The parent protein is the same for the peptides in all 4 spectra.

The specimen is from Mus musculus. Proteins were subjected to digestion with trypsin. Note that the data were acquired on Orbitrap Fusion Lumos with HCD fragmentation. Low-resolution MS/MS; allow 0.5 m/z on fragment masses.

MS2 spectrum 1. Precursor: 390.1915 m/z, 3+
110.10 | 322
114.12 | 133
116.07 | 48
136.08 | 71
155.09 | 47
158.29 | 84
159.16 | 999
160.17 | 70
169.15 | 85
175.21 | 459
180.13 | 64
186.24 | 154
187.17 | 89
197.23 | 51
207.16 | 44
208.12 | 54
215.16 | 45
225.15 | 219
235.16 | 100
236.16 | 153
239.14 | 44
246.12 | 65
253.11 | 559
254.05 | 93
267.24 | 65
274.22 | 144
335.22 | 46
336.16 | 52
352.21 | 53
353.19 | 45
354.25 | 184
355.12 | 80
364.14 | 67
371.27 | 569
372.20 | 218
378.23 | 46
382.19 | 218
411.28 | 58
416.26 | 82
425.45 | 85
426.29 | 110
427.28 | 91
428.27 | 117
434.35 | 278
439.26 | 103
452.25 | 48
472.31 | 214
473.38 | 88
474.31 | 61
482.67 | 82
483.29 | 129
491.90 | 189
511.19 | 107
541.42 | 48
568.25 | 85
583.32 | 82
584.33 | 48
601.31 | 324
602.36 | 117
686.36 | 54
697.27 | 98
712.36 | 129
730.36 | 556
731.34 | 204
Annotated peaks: 159.16: a2 | 371.27: y3 | 730.36: y6 | 175.21: y1 | 601.31: y5 | 110.10: Imm-H | 434.35: y7^2+ | 472.31: y4 | 731.34: y6 iso1 | 491.90: y8^2+ | 354.25: y3-NH3 | 186.24: y3^2+ | 274.22: y2 | 602.36: y5 iso1 | 439.26: b4 | 697.27: b6 | 473.38: y4 iso1 | 568.25: b5 | 169.15: b2-H2O | 541.42: y9^2+
Proposed peptides:
1) SVDHEETPVR (99%)

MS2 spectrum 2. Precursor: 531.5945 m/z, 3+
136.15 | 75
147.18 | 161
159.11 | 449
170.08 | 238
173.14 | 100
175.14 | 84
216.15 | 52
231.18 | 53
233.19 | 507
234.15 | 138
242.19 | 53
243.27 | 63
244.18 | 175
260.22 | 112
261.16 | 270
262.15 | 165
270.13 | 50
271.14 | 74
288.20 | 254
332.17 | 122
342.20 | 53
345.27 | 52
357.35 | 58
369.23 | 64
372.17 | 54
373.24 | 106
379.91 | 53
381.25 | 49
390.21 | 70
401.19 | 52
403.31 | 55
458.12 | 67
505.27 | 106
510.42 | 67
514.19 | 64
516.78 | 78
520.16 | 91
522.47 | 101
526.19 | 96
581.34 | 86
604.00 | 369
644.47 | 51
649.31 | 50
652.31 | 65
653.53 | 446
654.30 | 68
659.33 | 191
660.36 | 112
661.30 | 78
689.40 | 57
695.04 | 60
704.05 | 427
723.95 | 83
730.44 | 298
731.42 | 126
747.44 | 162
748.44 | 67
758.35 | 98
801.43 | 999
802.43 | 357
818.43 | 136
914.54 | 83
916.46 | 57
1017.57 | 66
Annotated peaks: 159.11: Imm-W | 653.53: y11^2+ | 704.05: y12^2+ | 604.00: y10^2+ | 288.20: b2 | 244.18: y2-H2O | 262.15: y2 | 147.18: y1 | 818.43: b6-NH3 | 260.22: a2 | 373.24: y3-NH3 | 505.27: y4 | 522.47: y9^2+ | 758.35: y7 | 723.95: b12^2+ | 136.15: Imm-Y | 390.21: y3 | 369.23: b3-H2O | 689.40: b5-NH3 | 372.17: y3-H2O | 379.91: y7^2+ | 270.13: b2-H2O
Proposed peptides:
1) WTVYREPGVDQDK (99%)

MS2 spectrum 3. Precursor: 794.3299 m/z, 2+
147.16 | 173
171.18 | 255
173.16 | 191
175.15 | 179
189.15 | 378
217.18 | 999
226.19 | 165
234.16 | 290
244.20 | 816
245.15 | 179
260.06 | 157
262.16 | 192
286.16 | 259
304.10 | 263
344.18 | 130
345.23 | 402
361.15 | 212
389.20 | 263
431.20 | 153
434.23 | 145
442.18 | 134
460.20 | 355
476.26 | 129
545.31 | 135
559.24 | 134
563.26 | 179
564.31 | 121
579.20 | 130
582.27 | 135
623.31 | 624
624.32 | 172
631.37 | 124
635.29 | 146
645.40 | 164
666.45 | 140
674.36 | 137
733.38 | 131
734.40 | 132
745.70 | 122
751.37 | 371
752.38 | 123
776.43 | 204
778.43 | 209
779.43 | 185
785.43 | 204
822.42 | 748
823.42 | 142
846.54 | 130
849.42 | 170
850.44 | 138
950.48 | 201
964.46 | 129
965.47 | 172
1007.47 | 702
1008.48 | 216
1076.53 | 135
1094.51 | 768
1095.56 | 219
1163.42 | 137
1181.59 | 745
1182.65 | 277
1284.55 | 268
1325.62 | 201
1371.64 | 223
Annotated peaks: 217.18: b2 | 244.20: y2 | 1094.51: y10 | 822.42: y7 | 1181.59: y11 | 1007.47: y9 | 623.31: y5 | 345.23: y3 | 189.15: a2 | 751.37: y6 | 460.20: y4 | 1182.65: y11 iso1 | 1284.55: y12 | 389.20: b4-H2O | 304.10: b3 | 286.16: b3-H2O | 1371.64: y13 | 1095.56: y10 iso1 | 1008.48: y9 iso1 | 785.43: precursor-H2O^2+ | 950.48: y8 | 563.26: b6-H2O | 147.16: y1 | 624.32: y5 iso1 | 965.47: b10 | 226.19: y2-H2O | 823.42: y7 iso1 | 1076.53: y10-H2O | 733.38: y6-H2O | 752.38: y6 iso1
Proposed peptides:
1) TDSCSSGQAQYDTPK (99%)

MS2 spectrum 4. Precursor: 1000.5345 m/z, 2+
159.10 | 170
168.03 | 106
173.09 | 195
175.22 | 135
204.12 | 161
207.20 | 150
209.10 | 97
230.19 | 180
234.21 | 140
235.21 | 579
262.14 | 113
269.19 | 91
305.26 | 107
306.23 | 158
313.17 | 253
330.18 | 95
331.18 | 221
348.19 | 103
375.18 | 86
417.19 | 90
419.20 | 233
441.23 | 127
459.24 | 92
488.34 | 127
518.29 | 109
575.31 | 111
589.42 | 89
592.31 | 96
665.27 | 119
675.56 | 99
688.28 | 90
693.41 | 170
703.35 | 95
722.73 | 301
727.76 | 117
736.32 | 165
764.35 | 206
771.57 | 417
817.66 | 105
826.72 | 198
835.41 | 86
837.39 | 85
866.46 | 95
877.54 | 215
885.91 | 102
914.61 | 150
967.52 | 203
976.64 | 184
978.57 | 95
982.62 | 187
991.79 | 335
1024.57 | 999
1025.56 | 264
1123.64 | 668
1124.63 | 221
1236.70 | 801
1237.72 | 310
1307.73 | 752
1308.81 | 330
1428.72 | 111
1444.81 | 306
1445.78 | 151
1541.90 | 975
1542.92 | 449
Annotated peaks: 1024.57: y9 | 1541.90: y14 | 1236.70: y11 | 1307.73: y12 | 1123.64: y10 | 1542.92: y14 iso1 | 771.57: y14^2+ | 991.79: precursor-H2O^2+ | 1308.81: y12 iso1 | 1237.72: y11 iso1 | 1444.81: y13 | 722.73: y13^2+ | 1025.56: y9 iso1 | 313.17: b4-H2O | 331.18: b4 | 1124.63: y10 iso1 | 877.54: b9 | 764.35: b8 | 967.52: y8 | 173.09: b2 | 976.64: b10 | 230.19: b3 | 693.41: b7 | 736.32: a8 | 1445.78: y13 iso1 | 914.61: y17^2+ | 175.22: y1 | 488.34: y4 | 441.23: b5-H2O | 665.27: a7 | 262.14: y2 | 885.91: y16^2+ | 703.35: y6 | 866.46: y7 | 459.24: b5 | 589.42: y5 | 835.41: y15^2+ | 375.18: y3
Proposed peptides:
1) TAGTQPHALVGTYNTLLSR (99%)

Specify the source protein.
Discoidin, CUB and LCCL domain-containing protein 2 (Dcbld2, Q91ZV3).

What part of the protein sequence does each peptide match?
WTVYREPGVDQDK (389-401), SVDHEETPVR (582-591), TAGTQPHALVGTYNTLLSR (698-716), TDSCSSGQAQYDTPK (717-731).

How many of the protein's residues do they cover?
Covered: 57 of 769 residues = 7%.